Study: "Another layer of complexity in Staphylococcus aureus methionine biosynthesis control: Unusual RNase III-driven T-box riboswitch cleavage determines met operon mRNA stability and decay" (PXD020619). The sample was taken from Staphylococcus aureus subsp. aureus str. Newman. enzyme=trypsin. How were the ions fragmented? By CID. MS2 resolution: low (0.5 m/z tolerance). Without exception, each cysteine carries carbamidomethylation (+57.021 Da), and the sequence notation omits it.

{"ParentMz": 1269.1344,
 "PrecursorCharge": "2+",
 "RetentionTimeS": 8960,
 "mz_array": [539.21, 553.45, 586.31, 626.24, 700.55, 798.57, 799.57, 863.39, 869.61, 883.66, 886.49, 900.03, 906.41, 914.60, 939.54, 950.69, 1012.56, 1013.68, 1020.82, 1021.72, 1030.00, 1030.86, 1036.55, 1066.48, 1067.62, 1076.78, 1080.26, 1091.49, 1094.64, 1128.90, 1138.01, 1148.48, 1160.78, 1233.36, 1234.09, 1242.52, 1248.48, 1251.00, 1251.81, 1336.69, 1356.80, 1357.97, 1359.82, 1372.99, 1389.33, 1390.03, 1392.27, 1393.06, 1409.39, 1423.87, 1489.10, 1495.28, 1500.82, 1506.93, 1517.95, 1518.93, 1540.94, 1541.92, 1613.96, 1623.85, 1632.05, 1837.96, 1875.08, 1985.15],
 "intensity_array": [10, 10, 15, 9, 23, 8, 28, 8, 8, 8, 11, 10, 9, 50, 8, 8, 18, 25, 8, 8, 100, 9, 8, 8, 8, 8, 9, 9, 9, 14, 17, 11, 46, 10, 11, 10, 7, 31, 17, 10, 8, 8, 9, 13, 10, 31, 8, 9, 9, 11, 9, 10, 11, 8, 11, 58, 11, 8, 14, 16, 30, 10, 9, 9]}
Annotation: 553.45 = y5; 700.55 = y6; 799.57 = y7; 914.60 = y8; 1013.68 = y9; 1160.78 = y10; 1390.03 = y12; 1518.93 = y13; 1632.05 = y14; 1875.08 = y16; 1030.00 = y18^2; 1094.64 = y19^2; 906.41 = b8; 1148.48 = b10; 1623.85 = b14; 1837.96 = b16; 1985.15 = b17; 1613.96 = y14-H2O
Peptide candidates:
1) VYSEPSNEIEQTFVDVFGEVLK(+8) | 0.99
Mods: a heavy SILAC label on K22
Formula: C109[13C]6H173N23[15N]2O39
Species: Staphylococcus aureus
Residues whose order the peaks leave open: V1-S3, P5-S6, N7-E8, Q11-T12, G18-K22